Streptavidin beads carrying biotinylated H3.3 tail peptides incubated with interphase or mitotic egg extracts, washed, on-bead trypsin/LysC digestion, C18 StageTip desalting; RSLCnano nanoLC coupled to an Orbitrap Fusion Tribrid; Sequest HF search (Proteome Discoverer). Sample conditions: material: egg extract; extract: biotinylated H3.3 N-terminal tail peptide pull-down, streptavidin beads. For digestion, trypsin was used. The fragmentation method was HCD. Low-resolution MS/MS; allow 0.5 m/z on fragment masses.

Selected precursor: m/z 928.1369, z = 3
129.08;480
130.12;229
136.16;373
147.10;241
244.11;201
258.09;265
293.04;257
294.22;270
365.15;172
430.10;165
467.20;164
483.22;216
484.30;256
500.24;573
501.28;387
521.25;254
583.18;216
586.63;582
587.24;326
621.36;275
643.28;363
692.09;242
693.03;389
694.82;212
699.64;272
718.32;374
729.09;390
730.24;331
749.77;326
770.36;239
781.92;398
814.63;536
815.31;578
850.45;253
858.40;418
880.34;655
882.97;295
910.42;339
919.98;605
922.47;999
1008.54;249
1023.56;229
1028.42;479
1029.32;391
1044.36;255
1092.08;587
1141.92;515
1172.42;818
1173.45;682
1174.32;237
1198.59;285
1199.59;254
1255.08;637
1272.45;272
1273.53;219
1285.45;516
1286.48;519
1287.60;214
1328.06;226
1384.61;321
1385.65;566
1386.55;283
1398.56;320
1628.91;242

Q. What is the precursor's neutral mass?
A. Subtract 1.00728 from the m/z and multiply the result by 3: 2781.389 Da.

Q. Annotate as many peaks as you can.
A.
m/z 129.08: a1 or y1-H2O
m/z 136.16: imm Y
m/z 147.10: y1
m/z 258.09: b2
m/z 483.22: y4-NH3
m/z 500.24: y4
m/z 583.18: y5-H2O
m/z 586.63: b10²⁺
m/z 643.28: b11²⁺
m/z 693.03: y13²⁺
m/z 699.64: b12²⁺
m/z 749.77: y14²⁺
m/z 858.40: y7
m/z 880.34: b8
m/z 922.47: precursor-H2O³⁺
m/z 1028.42: y9
m/z 1029.32: y9 13C
m/z 1141.92: b21²⁺
m/z 1172.42: b10
m/z 1173.45: b10 13C
m/z 1198.59: y11
m/z 1199.59: y11 13C
m/z 1255.08: b23²⁺
m/z 1285.45: b11
m/z 1286.48: b11 13C
m/z 1384.61: y13
m/z 1398.56: b12

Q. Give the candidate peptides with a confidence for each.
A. {"RTGYESGEYEILGEGLGIKETPQQK": "99%"}

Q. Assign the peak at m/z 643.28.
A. m/z 643.28, ion b11²⁺, the first 11 residues (RTGYESGEYEI), charge 2+.